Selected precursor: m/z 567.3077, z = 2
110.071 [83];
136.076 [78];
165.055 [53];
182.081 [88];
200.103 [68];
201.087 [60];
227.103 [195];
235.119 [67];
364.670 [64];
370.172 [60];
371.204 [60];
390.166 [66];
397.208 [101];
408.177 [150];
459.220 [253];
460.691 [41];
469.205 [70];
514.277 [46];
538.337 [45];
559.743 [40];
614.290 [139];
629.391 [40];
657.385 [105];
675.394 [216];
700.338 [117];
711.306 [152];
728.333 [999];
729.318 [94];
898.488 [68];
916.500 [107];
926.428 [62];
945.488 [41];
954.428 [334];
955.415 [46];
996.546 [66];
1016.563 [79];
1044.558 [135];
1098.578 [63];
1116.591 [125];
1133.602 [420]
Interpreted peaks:
459.220 y5
996.546 y10
235.119 b2
675.394 b6
916.500 b9
1044.558 b10
200.103 y2-H2O
201.087 y2-NH3
657.385 b6-H2O
898.488 b9-H2O
1016.563 a10
1133.602 precursor
370.172 internal PGSQ
538.337 internal PKVNV
110.071 imm(H)
Likeliest peptide: HPKVNVPGSQA
How sure: secure
Modifications: none
Theoretical neutral mass: 1132.5989 Da
Share of listed intensity explained: 36%
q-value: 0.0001
Protein's organism: Homo sapiens
Precursor neutral mass: 1132.601 Da
Residues whose order the peaks leave open: K3-V6, P7-S9
Probably mixed in: RVDENNPEY (2+, m/z 568.25): y1 182.081, b3 371.204, y3 408.177, b5 614.290, b6 728.333, b8 954.428

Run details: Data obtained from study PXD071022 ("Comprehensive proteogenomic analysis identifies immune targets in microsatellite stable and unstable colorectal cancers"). Source organism: Homo sapiens. Recorded for this sample: material: primary tumor tissue (colon); clinical group: colorectal adenocarcinoma; extract: HLA class I peptides (W6/32 immunoprecipitation). The peptides under study were measured in the absence of a protease digestion step. The mass spectrometer was Orbitrap Ascend.